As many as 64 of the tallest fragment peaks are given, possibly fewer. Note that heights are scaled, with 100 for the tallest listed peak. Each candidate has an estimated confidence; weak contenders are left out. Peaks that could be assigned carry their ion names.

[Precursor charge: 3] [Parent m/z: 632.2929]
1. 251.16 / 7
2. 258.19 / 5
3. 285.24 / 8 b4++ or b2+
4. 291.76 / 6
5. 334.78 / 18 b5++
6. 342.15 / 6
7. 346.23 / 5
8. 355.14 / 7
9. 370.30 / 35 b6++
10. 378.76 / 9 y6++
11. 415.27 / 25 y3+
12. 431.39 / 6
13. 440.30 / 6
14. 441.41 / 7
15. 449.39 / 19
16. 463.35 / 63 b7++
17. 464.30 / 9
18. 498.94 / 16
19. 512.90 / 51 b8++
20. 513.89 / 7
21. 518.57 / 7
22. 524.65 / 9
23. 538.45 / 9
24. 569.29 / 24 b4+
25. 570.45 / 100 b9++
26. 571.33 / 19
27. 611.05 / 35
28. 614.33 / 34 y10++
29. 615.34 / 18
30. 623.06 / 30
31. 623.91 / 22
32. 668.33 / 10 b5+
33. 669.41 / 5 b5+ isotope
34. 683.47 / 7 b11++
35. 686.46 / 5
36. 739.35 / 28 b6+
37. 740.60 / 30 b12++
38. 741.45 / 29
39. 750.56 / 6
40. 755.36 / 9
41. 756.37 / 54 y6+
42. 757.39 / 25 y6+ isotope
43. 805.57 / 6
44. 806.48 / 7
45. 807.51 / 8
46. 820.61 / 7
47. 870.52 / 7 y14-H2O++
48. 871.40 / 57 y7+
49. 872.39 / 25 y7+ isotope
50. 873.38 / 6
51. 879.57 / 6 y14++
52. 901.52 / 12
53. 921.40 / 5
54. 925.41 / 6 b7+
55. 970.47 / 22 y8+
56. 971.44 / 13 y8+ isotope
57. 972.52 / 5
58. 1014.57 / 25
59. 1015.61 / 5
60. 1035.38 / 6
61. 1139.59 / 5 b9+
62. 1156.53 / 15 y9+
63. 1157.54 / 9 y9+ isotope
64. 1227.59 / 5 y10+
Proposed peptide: HM[Oxidation]FHVAWVDPEDPYK[Label:13C(6)15N(2)]
Certainty: probable, 95%
Next best: none close
Modified residues: oxidation on M2 and a heavy SILAC label on K15 | Molecular formula: C82[13C]6H119N19[15N]2O24S | Mass error: -1.6 ppm | Matched intensity: 64% | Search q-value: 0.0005 | Protein: Acetyl-CoA carboxylase 1 (ACACA, Q13085) | Protein positions: 1732-1746 | Protein's organism: Homo sapiens | Measured neutral mass: 1893.857 Da

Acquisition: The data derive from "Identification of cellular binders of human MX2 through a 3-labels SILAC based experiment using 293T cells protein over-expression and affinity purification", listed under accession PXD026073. Organism of origin: Homo sapiens. Peptides were produced with trypsin as the protease. For these measurements the instrument was LTQ Orbitrap Velos. Expect fragment mass errors of up to 0.5 m/z.